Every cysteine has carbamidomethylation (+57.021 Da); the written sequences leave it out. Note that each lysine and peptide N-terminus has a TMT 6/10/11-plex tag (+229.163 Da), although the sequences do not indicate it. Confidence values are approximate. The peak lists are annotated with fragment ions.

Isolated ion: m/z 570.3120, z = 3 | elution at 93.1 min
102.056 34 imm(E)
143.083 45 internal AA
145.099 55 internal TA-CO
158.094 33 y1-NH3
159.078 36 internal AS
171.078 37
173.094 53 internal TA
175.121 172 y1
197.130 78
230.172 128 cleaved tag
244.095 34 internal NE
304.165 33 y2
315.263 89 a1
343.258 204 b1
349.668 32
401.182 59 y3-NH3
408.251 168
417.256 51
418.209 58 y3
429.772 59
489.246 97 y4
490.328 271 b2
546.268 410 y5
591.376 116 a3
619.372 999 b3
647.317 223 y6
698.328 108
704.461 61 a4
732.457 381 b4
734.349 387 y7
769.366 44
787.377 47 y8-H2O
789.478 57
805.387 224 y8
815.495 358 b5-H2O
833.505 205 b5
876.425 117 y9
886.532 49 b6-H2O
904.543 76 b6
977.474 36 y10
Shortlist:
1. IFELTAASTGANER, 99%
Molecular formula: C71[13C]4H122N19[15N]O25 | Error: +8.6 ppm | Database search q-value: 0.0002 | From protein: FAD-dependent pyridine nucleotide-disulphide oxidoreductase (Dhaf_1505, B8FP32) | Protein positions: 334-347 | Protein's organism: Desulfitobacterium hafniense

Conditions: Derived from Desulfitobacterium hafniense DCB-2. Recorded for this sample: strain: DCB-2; material: cells; extract: OFF-Gel peptide fraction; fraction: 02. Digestion of the proteins employed trypsin. Spectra from Orbitrap Fusion Lumos, fragmentation method HCD.